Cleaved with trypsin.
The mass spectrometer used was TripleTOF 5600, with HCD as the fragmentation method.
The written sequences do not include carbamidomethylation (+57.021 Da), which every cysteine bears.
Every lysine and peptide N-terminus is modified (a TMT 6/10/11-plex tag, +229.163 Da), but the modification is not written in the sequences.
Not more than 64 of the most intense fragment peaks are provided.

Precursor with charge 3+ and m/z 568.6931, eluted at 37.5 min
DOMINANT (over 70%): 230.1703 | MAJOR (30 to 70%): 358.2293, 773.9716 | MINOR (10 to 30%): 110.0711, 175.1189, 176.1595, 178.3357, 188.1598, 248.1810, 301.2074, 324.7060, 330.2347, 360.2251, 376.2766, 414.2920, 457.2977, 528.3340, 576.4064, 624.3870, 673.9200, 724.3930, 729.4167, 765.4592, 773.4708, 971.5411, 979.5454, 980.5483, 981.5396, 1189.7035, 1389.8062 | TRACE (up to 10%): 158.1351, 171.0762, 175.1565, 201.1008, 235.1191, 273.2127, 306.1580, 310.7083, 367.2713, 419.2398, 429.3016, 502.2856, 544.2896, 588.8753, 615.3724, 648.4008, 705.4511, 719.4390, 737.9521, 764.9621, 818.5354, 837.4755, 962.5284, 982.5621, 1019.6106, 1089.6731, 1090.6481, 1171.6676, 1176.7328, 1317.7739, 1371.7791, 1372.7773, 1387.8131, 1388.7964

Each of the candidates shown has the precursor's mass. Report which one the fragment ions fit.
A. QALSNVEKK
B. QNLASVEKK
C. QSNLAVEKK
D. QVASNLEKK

Option: D; peptide: QVASNLEKK.

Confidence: 99%
Fragment ions: whole tag at 230.1703, a1+ at 330.2347, b1+ at 358.2293, y2++ at 367.2713, y1+ at 376.2766, a2+ at 429.3016, b2+ at 457.2977, b3+ at 528.3340, y6++ at 588.8753, b4+ at 615.3724, y7++ at 624.3870, y8++ at 673.9200, b5+ at 729.4167, b7+ at 971.5411, y6+ at 1176.7328